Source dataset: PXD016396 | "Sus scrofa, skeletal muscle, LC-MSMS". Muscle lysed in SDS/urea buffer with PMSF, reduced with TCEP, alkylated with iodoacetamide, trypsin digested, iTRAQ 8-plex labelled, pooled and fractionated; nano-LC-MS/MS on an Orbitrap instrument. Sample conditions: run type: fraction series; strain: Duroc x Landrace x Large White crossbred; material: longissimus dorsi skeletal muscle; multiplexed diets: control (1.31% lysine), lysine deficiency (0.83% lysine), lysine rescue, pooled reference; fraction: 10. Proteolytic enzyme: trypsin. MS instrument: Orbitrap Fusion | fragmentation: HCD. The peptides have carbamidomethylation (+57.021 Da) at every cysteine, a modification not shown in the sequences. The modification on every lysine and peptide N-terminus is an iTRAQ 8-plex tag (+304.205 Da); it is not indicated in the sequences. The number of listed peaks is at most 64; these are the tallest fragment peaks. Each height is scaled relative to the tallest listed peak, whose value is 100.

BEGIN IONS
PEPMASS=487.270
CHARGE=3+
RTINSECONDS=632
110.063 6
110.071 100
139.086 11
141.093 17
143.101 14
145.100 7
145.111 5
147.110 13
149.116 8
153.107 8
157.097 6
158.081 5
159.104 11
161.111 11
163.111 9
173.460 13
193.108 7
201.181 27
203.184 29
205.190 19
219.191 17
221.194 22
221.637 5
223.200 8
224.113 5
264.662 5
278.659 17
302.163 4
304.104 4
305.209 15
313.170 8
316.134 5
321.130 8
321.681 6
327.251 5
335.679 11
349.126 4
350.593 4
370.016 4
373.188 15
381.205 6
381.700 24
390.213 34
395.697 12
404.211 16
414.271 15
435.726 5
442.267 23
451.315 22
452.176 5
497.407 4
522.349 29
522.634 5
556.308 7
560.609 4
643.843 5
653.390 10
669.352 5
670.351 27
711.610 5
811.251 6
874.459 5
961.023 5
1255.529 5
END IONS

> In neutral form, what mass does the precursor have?
1458.788 Da, from (m/z − 1.00728) × 3.

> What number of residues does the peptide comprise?
It contains 7 residues.

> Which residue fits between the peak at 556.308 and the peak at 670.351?
Between the peaks lies a gap of 114.043, matching asparagine (N), for which the residue mass is 114.043.

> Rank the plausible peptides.
HNNHMAK
Posterior probability: 98%

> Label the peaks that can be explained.
451.315 y1+ | 522.349 y2+ | 653.390 y3+ | 442.267 b1+ | 221.637 b1++ | 556.308 b2+ | 278.659 b2++ | 670.351 b3+ | 335.679 b3++ | 404.211 b4++ | 395.697 b4-NH3++ | 414.271 a1+ | 110.071 imm H | 305.209 intact tag

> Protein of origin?
Creatine kinase B-type (CKB, Q29594), residues 26 to 32 (other genes whose proteins hold it: 1).

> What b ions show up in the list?
b1, b2, b3 and b4.

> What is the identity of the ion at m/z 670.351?
The peak at m/z 670.351 is b3+: the first 3 residues (HNN), charge 1+.

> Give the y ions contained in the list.
y1, y2 and y3.